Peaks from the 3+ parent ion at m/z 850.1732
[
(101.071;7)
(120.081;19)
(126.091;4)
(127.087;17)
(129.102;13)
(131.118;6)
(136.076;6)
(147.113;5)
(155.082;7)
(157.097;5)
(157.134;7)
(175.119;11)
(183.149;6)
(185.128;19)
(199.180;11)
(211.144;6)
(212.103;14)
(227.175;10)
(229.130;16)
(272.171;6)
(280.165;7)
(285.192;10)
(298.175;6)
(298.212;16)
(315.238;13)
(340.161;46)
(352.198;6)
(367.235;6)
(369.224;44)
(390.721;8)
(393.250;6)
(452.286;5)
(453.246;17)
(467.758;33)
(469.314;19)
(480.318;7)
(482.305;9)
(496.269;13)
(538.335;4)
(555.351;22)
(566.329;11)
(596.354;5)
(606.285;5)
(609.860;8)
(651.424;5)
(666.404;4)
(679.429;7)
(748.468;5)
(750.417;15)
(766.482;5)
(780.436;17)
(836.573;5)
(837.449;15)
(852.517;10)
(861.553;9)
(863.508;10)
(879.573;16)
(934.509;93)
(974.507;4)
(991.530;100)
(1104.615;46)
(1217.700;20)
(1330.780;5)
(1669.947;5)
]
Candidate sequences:
1. ALLK(carb)PLSIPNQLLLGPGPSNLPPR, 0.75
2. (carb)-ALLKPLSIPNQLLLGPGPSNLPPR, 0.25
Too few site-determining ions to place the modification firmly.
Assigned peaks for the first candidate: imm. Q = 101.07; int(GP-CO) = 127.09; int(GP) = 155.08; a2 = 157.13; y1 = 175.12; int(PL-CO) = 183.15; b2 = 185.13; int(LL-CO) = 199.18; int(PL) = 211.14; int(PN) = 212.10; int(LL) = 227.18; y2 = 272.17; int(PLS-H2O) = 280.17; int(LK(carb)) = 285.19; int(PLS) = 298.18; b3 = 298.21; int(PNQ) = 340.16; y3-NH3 = 352.20; y3 = 369.22; y7^2 = 390.72; b4-NH3 = 452.29; int(IPNQ) = 453.25; y9^2 = 467.76; b4 = 469.31; y4 = 482.31; y10^2 = 496.27; int(PNQLL) = 566.33; y5 = 596.35; b11^2 = 609.86; b12^2 = 666.40; b7-H2O = 748.47; b7 = 766.48; y7 = 780.44; y8 = 837.45; b8-H2O = 861.55; b8 = 879.57; y9 = 934.51; y10-NH3 = 974.51; y10 = 991.53; y11 = 1104.62; y12 = 1217.70; y13 = 1330.78; y16 = 1669.95

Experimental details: The sample under study is from Homo sapiens. Sample details: material: liver tissue; method: LC-MS/MS, Q Exactive HF. Enzymatic digestion was performed using trypsin. Fragmentation | HCD.